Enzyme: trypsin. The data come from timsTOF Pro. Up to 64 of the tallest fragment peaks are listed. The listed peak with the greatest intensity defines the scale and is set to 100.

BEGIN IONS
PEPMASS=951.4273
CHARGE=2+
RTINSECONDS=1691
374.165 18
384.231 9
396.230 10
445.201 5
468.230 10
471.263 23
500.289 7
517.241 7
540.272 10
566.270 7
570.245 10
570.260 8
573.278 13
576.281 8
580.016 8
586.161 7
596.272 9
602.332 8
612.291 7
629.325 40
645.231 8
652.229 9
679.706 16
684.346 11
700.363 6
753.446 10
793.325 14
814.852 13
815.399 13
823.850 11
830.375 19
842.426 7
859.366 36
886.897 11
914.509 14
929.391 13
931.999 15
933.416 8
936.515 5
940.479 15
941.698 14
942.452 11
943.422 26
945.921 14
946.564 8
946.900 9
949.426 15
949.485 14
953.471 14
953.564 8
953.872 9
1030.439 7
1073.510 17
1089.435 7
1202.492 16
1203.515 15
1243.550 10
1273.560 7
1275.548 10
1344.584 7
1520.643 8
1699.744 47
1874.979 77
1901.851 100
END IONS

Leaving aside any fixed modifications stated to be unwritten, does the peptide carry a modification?
Yes, this peptide has deamidation on N9.

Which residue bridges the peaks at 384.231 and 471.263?
Subtraction gives 87.032, which matches the residue mass of serine (S) (87.032).

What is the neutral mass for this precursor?
1900.840 Da. Working: subtract the proton mass 1.00728 from the m/z, then multiply by 2.

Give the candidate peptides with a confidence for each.
AIAQSSAAN[+0.9840]GEAFSEEYR [0.98]

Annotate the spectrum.
b4 384.231; b5 471.263; b6-H2O 540.272; y4 596.272; b7-NH3 612.291; b7 629.325; b8 700.363; y15-H2O^2 814.852; b9 815.399; y15^2 823.850; y6 830.375; y16^2 859.366; y8 1030.439; y10 1202.492; y12 1344.584; y16-H2O 1699.744; parent 1901.851

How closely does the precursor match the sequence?
The calculated m/z equals 951.4292; accordingly, the error equals -2.0 ppm.